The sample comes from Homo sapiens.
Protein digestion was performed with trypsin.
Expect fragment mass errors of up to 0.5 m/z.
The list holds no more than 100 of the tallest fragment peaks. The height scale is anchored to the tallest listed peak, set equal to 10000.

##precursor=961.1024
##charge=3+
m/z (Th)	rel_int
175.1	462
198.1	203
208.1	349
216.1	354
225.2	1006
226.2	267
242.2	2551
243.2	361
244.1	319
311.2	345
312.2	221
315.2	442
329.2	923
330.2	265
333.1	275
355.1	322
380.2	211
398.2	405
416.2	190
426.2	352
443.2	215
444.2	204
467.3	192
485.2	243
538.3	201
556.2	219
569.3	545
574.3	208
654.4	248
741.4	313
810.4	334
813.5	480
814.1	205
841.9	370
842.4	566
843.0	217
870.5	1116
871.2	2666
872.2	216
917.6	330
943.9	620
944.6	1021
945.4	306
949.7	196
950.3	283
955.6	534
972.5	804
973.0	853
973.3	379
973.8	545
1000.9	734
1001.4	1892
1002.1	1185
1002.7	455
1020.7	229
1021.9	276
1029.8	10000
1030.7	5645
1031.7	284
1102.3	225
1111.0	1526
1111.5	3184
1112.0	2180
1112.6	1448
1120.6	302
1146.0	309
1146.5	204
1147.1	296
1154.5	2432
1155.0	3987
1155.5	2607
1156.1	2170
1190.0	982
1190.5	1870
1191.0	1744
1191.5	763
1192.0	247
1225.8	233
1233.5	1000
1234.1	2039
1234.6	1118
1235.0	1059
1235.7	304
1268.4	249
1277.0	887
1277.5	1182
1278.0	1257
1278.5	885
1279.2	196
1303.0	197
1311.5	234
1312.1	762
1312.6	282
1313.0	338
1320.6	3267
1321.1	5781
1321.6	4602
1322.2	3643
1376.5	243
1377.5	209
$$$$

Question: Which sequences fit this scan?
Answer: LQSSSASYGGGFGGGSCQLGGGRGVSTCSTR (99%)

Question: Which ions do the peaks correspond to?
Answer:
1029.8: y23++
1320.6: y29++
242.2: b2
1154.5: y25++
1001.4: y22++
1190.5: y26++
1111.0: y24++
1277.5: y28++
870.5: y19++
225.2: b2-NH3
1233.5: y27++ or y13-NH3
329.2: b3
972.5: y21++
943.9: y20++
813.5: y17++
175.1: y1
398.2: b4-H2O
841.9: y18++
311.2: b3-H2O
810.4: y8
654.4: y6
485.2: b5-H2O
574.3: b6
416.2: b4